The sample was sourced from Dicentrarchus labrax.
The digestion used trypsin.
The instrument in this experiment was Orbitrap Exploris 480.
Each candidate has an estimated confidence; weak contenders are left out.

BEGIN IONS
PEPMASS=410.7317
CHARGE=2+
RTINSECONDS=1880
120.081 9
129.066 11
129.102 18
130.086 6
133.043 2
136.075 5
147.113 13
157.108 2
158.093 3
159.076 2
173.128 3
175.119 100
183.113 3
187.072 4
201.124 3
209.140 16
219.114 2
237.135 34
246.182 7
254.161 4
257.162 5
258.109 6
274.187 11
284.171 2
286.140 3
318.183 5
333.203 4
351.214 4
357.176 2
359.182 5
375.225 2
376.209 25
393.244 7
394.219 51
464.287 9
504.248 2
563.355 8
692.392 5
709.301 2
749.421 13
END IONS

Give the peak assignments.
129.102 → y1-H2O
147.113 → y1
749.421 → y7
129.066 → b2
464.287 → y4
120.081 → F immonium
563.355 → y5
246.182 → y2
258.109 → b3
130.086 → y1-NH3
318.183 → internal-VAF
692.392 → y6
286.140 → internal-GEV
357.176 → b4

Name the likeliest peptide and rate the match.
{"AGEVAFVK": "99%"}

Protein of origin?
Serotransferrin (C3TVB1), residues 212 to 219 (not unique: other genes encoding it, 5).